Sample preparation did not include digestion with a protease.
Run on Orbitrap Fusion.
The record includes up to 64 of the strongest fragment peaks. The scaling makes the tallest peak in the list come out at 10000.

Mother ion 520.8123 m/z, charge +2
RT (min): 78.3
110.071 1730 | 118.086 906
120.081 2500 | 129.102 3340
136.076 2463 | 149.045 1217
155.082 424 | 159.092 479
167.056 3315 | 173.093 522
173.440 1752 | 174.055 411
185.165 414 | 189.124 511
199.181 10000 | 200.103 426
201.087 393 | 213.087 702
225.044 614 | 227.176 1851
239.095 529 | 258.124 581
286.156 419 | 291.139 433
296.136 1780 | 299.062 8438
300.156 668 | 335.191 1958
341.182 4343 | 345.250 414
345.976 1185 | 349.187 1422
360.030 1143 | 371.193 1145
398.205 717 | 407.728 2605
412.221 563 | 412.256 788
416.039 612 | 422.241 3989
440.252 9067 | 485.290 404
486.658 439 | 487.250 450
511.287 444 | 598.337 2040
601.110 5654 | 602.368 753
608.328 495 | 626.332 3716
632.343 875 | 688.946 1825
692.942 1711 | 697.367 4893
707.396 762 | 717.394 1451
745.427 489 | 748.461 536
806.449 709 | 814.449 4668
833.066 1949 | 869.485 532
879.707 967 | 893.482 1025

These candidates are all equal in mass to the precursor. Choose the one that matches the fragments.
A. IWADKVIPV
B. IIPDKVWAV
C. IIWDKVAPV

B, namely IIPDKVWAV. The number of matched b and y ions is 1 for A, 7 for B and 4 for C.

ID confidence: 98%
Ion assignments: 199.181 a2, 440.252 int PDKV, 697.367 int PDKVWA, 814.449 y7, 341.182 int PDK, 626.332 int PDKVW, 407.728 y7++, 227.176 b2, 717.394 y6, 118.086 y1, 602.368 y5, 189.124 y2, 159.092 immonium W, 485.290 int KVWA